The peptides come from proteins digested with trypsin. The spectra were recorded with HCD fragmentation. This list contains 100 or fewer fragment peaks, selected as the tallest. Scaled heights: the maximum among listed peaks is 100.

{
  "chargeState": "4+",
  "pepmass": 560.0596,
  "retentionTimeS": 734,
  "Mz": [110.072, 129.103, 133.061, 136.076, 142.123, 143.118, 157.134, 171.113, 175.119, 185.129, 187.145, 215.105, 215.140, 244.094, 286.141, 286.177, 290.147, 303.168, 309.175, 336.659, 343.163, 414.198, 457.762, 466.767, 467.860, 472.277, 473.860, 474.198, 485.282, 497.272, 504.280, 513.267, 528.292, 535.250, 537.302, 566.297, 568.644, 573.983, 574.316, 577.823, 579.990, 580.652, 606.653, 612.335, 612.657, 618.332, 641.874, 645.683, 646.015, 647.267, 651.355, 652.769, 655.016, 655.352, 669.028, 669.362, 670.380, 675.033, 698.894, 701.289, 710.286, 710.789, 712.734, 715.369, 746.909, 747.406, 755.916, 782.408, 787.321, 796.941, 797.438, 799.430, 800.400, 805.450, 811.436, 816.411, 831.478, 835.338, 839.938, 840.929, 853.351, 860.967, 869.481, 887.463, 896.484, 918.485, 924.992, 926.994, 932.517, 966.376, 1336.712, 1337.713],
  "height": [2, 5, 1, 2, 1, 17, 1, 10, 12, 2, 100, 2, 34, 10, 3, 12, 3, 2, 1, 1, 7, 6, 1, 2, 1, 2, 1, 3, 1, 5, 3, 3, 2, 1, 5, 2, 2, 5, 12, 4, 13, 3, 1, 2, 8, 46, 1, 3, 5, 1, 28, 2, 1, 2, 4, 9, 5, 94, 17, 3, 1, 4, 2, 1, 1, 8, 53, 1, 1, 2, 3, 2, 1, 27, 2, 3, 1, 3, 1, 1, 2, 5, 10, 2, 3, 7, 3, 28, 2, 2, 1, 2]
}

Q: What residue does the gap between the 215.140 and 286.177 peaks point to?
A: The peaks are 71.037 apart, matching alanine (A) with residue mass 71.037.

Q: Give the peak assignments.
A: 175.119 [y1 +R], 290.147 [y2 +D], 535.250 [y5 +SGT], 336.659 [y6^2+ +H], 800.400 [y7 +K], 528.292 [y9^2+ +VR], 577.823 [y10^2+ +V], 641.874 [y11^2+ +K], 670.380 [y12^2+ +G], 698.894 [y13^2+ +G], 755.916 [y14^2+ +N], 504.280 [y14^3+], 805.450 [y15^2+ +V], 537.302 [y15^3+], 869.481 [y16^2+ +Q], 579.990 [y16^3+], 926.994 [y17^2+ +D], 618.332 [y17^3+], 651.355 [y18^3+ +V], 675.033 [y19^3+ +A], 712.734 [y20^3+ +L], 215.140 [b2 +TL], 286.177 [b3 +A], 746.909 [y14-18^2+], 747.406 [y14-17^2+], 796.941 [y15-17^2+], 860.967 [y16-17^2+], 918.485 [y17-17^2+], 187.145 [a2], 143.118 [AV-28 internal], 157.134 [LA-28 internal], 171.113 [AV internal], 185.129 [LA internal], 215.105 [VD internal], 244.094 [DQ internal], 286.141 [AVD internal], 343.163 [VDQ internal], 414.198 [AVDQ internal], 110.072 [Imm-H], 797.438 [y15-17^2+ M+1]

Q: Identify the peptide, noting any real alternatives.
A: TLAVDQVNGGKVVRKHSGTDR
Reliability: almost certain

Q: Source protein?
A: Coiled-coil domain-containing protein 92 (CCDC92, Q53HC0), residues 309 to 329.

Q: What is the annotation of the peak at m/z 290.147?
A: Assignment for m/z 290.147: y2, i.e. the last 2 residues (DR), charge 1+.

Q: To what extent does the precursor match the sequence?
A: Since the calculated m/z is 560.0582, the error works out to +2.5 ppm.